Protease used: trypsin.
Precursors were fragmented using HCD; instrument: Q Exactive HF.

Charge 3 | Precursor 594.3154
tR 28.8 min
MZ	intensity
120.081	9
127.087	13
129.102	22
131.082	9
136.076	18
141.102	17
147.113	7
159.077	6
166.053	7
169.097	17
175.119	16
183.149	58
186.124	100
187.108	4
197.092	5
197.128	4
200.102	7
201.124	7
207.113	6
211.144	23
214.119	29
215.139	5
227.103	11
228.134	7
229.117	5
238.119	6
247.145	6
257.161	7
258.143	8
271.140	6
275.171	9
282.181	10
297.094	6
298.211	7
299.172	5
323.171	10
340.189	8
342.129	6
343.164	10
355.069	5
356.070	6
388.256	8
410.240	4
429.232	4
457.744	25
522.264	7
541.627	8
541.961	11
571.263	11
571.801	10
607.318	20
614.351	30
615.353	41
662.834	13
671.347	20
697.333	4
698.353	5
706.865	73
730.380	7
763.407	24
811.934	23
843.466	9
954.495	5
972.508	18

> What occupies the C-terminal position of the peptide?
That is arginine (R).

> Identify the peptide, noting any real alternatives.
1. GTPLAQAVEGPSENVRR (confidence 0.99)

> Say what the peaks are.
y1	175.119
y7(2+)	429.232
y8(2+)	457.744
y9(2+)	522.264
y10(2+)	571.801
y11(2+)	607.318
y12(2+)	671.347
y13(2+)	706.865
y14(2+)	763.407
y15(2+)	811.934
y15(3+)	541.627
b2	159.077
y12-NH3(2+)	662.834
y13-NH3(2+)	698.353
b3-H2O	238.119
a2	131.082
a3	228.134
int. AQA	271.140
int. PLA	282.181
int. QAV	299.172
int. ENV	343.164
int. PLAQ	410.240
y15(3+) iso1	541.961